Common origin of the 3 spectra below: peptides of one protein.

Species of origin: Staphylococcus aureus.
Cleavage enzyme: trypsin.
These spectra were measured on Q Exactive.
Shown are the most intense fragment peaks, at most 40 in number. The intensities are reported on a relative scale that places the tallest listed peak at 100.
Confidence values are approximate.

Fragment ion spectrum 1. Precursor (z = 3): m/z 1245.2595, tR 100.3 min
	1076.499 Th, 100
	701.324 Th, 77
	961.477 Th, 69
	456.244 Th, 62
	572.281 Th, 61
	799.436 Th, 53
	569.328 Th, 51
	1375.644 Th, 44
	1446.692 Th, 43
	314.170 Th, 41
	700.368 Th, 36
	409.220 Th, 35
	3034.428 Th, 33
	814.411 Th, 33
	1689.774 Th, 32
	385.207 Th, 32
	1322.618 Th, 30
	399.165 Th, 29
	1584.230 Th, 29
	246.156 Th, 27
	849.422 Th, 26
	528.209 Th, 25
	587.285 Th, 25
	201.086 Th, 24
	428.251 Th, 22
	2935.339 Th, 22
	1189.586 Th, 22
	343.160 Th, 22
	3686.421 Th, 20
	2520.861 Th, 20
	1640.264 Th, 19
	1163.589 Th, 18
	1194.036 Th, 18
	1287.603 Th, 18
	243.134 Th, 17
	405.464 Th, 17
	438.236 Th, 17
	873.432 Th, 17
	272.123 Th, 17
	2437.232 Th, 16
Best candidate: AEIAAIMVYEAGKPWDEAVGDAAEGIDFIEYYAR, probability 99%
Interpreted peaks:
	1076.499 Th, 100 (y8)
	701.324 Th, 77 (y5)
	961.477 Th, 69 (y7)
	456.244 Th, 62 (b5)
	572.281 Th, 61 (y4)
	799.436 Th, 53 (b8)
	569.328 Th, 51 (b6)
	1375.644 Th, 44 (y11)
	1446.692 Th, 43 (y12)
	314.170 Th, 41 (b3)
	700.368 Th, 36 (b7)
	409.220 Th, 35 (y3)
	3034.428 Th, 33 (y27)
	814.411 Th, 33 (y6)
	1689.774 Th, 32 (y15)
	385.207 Th, 32 (b4)
	1322.618 Th, 30 (?)
	399.165 Th, 29 (internal PWD)
	1584.230 Th, 29 (?)
	246.156 Th, 27 (y2)
	849.422 Th, 26 (?)
	528.209 Th, 25 (internal PWDE)
	587.285 Th, 25 (?)
	201.086 Th, 24 (b2)
	428.251 Th, 22 (a5)
	2935.339 Th, 22 (y26)
	1189.586 Th, 22 (y9)
	343.160 Th, 22 (internal AVGD)
	3686.421 Th, 20 (?)
	2520.861 Th, 20 (?)
	1640.264 Th, 19 (?)
	1163.589 Th, 18 (?)
	1194.036 Th, 18 (y21(2+))
	1287.603 Th, 18 (?)
	243.134 Th, 17 (internal EI)
	405.464 Th, 17 (?)
	438.236 Th, 17 (b5-18)
	873.432 Th, 17 (b16(2+))
	272.123 Th, 17 (internal VGD)
	2437.232 Th, 16 (?)

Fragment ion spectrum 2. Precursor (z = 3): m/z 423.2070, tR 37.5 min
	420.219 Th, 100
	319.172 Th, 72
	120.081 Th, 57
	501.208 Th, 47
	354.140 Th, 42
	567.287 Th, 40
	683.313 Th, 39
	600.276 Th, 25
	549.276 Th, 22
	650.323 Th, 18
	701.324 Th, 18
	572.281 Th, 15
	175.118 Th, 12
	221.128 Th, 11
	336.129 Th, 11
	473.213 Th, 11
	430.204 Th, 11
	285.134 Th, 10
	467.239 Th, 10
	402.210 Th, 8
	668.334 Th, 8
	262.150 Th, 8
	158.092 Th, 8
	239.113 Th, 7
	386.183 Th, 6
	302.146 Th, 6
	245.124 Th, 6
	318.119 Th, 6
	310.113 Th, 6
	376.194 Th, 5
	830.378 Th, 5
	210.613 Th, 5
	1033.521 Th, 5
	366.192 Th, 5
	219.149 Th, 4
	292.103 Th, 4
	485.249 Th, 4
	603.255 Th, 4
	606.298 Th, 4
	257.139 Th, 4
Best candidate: DTHFVTFTGSR, probability 99%
Interpreted peaks:
	420.219 Th, 100 (y4)
	319.172 Th, 72 (y3)
	120.081 Th, 57 (immonium F)
	501.208 Th, 47 (b4)
	354.140 Th, 42 (b3)
	567.287 Th, 40 (y5)
	683.313 Th, 39 (b6-18)
	600.276 Th, 25 (b5)
	549.276 Th, 22 (y5-18)
	650.323 Th, 18 (y6-18)
	701.324 Th, 18 (b6)
	572.281 Th, 15 (a5)
	175.118 Th, 12 (y1)
	221.128 Th, 11 (?)
	336.129 Th, 11 (b3-18)
	473.213 Th, 11 (a4)
	430.204 Th, 11 (?)
	285.134 Th, 10 (internal HF)
	467.239 Th, 10 (?)
	402.210 Th, 8 (y4-18)
	668.334 Th, 8 (y6)
	262.150 Th, 8 (y2)
	158.092 Th, 8 (y1-17)
	239.113 Th, 7 (internal TH)
	386.183 Th, 6 (internal THF)
	302.146 Th, 6 (y3-17)
	245.124 Th, 6 (y2-17)
	318.119 Th, 6 (?)
	310.113 Th, 6 (?)
	376.194 Th, 5 (?)
	830.378 Th, 5 (b7-18)
	210.613 Th, 5 (y4(2+))
	1033.521 Th, 5 (y9-18)
	366.192 Th, 5 (?)
	219.149 Th, 4 (?)
	292.103 Th, 4 (?)
	485.249 Th, 4 (internal THFV)
	603.255 Th, 4 (?)
	606.298 Th, 4 (?)
	257.139 Th, 4 (internal HF-28)

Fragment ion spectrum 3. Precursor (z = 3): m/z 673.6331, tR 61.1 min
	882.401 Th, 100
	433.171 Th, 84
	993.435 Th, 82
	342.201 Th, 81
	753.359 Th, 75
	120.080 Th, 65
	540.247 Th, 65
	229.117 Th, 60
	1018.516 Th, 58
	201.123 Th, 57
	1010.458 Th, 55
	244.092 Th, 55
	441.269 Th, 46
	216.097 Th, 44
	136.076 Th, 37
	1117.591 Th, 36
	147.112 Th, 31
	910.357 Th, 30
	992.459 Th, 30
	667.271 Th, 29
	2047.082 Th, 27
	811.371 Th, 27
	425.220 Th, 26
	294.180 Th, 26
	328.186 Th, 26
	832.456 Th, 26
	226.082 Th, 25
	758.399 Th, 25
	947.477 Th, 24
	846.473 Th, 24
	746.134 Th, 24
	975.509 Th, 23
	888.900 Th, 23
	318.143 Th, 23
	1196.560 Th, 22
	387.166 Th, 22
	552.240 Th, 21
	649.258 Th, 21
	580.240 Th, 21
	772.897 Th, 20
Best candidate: NEPGYDFSVQENVDMFK, probability 99%
Interpreted peaks:
	882.401 Th, 100 (y7)
	433.171 Th, 84 (internal PGYD)
	993.435 Th, 82 (y8-17)
	342.201 Th, 81 (?)
	753.359 Th, 75 (y6)
	120.080 Th, 65 (immonium F)
	540.247 Th, 65 (y4)
	229.117 Th, 60 (?)
	1018.516 Th, 58 (?)
	201.123 Th, 57 (?)
	1010.458 Th, 55 (y8)
	244.092 Th, 55 (b2)
	441.269 Th, 46 (?)
	216.097 Th, 44 (a2)
	136.076 Th, 37 (immonium Y)
	1117.591 Th, 36 (?)
	147.112 Th, 31 (y1)
	910.357 Th, 30 (b8)
	992.459 Th, 30 (?)
	667.271 Th, 29 (internal PGYDFS)
	2047.082 Th, 27 (?)
	811.371 Th, 27 (?)
	425.220 Th, 26 (y3)
	294.180 Th, 26 (y2)
	328.186 Th, 26 (?)
	832.456 Th, 26 (?)
	226.082 Th, 25 (b2-18)
	758.399 Th, 25 (?)
	947.477 Th, 24 (?)
	846.473 Th, 24 (?)
	746.134 Th, 24 (?)
	975.509 Th, 23 (?)
	888.900 Th, 23 (?)
	318.143 Th, 23 (internal PGY)
	1196.560 Th, 22 (y10)
	387.166 Th, 22 (?)
	552.240 Th, 21 (?)
	649.258 Th, 21 (?)
	580.240 Th, 21 (internal PGYDF)
	772.897 Th, 20 (?)

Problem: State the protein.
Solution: 1-pyrroline-5-carboxylate dehydrogenase (rocA, P63939).

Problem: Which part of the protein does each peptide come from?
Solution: NEPGYDFSVQENVDMFK (7-23), AEIAAIMVYEAGKPWDEAVGDAAEGIDFIEYYAR (113-146), DTHFVTFTGSR (250-260).

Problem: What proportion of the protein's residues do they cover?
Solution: 12%, that is 62 of 514 residues.